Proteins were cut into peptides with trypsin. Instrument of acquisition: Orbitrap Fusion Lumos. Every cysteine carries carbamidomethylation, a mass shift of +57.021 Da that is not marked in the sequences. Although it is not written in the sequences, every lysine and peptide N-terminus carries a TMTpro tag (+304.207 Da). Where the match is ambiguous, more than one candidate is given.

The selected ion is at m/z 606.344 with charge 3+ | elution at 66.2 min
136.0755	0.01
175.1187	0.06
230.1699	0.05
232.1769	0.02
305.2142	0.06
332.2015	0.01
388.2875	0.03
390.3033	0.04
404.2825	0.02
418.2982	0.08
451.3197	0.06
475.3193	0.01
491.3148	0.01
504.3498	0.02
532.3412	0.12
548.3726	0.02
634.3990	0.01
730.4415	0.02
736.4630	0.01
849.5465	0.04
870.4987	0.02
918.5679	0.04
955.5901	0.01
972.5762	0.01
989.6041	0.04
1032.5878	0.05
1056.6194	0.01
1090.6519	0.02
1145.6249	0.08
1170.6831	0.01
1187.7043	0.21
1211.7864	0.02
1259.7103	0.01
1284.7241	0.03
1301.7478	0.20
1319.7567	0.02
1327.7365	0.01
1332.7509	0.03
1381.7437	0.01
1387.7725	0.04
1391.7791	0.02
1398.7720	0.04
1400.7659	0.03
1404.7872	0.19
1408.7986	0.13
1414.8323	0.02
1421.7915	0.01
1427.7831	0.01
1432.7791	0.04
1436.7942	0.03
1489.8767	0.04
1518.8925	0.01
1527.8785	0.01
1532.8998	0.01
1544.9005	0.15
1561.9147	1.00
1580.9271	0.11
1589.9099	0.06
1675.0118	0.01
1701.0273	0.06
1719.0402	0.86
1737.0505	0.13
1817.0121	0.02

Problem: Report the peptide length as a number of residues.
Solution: It contains 10 residues.

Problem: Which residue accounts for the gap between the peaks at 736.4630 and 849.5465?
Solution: The two peaks differ by 113.0835; this matches leucine or isoleucine (L/I), residue mass 113.0841.

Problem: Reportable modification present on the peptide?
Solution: Yes, list phosphorylation on S6.

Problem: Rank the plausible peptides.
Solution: INPTAS[Phospho]LKER (confidence 99%)

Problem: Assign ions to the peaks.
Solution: 175.1187 y(1) | 736.4630 y(3) | 849.5465 y(4) | 418.2982 b(1) | 532.3412 b(2) | 730.4415 b(4) | 918.5679 y(5)-H3PO4 | 989.6041 y(6)-H3PO4 | 1090.6519 y(7)-H3PO4 | 1187.7043 y(8)-H3PO4 | 1301.7478 y(9)-H3PO4 | 870.4987 b(6)-H3PO4 | 390.3033 a(1) | 504.3498 a(2) | 1817.0121 precursor | 305.2142 cleaved tag

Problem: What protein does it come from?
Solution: Formin-1 (Fmn1, Q05860), residues 1446 to 1455.